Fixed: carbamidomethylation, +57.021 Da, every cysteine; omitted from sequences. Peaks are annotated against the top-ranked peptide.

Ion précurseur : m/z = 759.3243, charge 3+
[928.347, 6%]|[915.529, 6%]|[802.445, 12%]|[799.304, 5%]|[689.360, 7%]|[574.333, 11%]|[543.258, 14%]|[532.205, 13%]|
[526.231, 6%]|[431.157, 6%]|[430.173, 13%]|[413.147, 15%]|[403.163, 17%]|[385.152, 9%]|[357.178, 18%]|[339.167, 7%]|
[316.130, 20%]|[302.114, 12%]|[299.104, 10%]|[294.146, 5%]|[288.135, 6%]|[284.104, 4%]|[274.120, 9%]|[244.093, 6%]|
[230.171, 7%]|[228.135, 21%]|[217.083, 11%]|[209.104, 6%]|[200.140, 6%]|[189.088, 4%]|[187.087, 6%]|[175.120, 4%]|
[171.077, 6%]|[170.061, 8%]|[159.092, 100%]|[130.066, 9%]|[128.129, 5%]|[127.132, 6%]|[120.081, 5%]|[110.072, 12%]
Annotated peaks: none made
Assignment: unknown

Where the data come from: Species of origin: Mus musculus. Experimental condition: strain: C57BL/6J; material: pancreatic islets.